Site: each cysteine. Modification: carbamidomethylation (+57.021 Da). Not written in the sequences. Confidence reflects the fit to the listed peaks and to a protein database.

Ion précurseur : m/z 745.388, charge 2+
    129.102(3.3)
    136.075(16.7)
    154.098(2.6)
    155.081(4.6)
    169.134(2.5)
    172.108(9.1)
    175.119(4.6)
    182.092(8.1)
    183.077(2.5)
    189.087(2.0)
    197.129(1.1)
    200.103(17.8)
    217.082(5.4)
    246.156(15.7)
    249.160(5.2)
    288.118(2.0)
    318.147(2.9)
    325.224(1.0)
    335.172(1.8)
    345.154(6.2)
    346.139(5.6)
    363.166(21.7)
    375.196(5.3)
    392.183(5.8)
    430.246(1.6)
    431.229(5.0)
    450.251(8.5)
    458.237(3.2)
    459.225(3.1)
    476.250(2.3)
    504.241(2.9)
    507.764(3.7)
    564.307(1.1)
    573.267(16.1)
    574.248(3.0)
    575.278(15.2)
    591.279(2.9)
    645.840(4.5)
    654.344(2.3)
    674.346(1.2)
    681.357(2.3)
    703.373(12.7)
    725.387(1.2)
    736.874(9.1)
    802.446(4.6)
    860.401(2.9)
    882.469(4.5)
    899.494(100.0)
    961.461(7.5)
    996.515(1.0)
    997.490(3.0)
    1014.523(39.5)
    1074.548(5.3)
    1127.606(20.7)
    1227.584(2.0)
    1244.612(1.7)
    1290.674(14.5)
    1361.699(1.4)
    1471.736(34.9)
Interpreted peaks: 175.12 (y1 +R), 246.16 (y2 +A), 375.20 (y3 +E), 504.24 (y4 +E), 575.28 (y5 +A), 703.37 (y6 +K), 802.45 (y7 +V), 899.49 (y8 +P), 450.25 (y8^2), 1014.52 (y9 +D), 507.76 (y9^2), 1127.61 (y10 +I), 564.31 (y10^2), 1290.67 (y11 +Y), 645.84 (y11^2), 1361.70 (y12 +A), 681.36 (y12^2), 200.10 (b2 +QA), 363.17 (b3 +Y), 476.25 (b4 +I), 591.28 (b5 +D), 1244.61 (b11), 882.47 (y8-NH3), 996.52 (y9-H2O), 997.49 (y9-NH3), 182.09 (b2-H2O), 183.08 (b2-NH3), 345.15 (b3-H2O), 346.14 (b3-NH3), 458.24 (b4-H2O), 459.23 (b4-NH3), 573.27 (b5-H2O), 574.25 (b5-NH3), 1227.58 (b11-NH3), 172.11 (a2), 335.17 (a3), 736.87 (precursor-NH3^2), 169.13 (internal-PV-CO), 197.13 (internal-PV), 325.22 (internal-PVK), 392.18 (internal-YID), 654.34 (internal-PVKAEE), 136.08 (Y immonium)
Possible sequences:
1. QAYIDPVKAEEAR | 0.99
Modified residues: none | Elemental formula: C65H104N18O22 | Theoretical neutral mass: 1488.7573 Da | Share of listed intensity explained: 82% | Residues the ladder does not order: none

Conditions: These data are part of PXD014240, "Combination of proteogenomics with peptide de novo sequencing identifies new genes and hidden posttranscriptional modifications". The sample under study is from Sordaria macrospora. Proteogenomics study refining the genome annotation of the model fungus Sordaria macrospora by combining database searches, six-frame translation and de novo peptide sequencing. Wild-type mycelium was grown in different media (BMM, CM, SWG) and for different times (2 to 7 days) to cover developmental and physiological states, including detection of A-to-I RNA editing events. Recorded for this sample: strain: R19027 (wild type); genotype: wild type; genome: PRJNA391581; material: mycelium; time: 7 days; medium: BMM liquid medium; method: trypsin digestion, pH 8. The digestion used trypsin.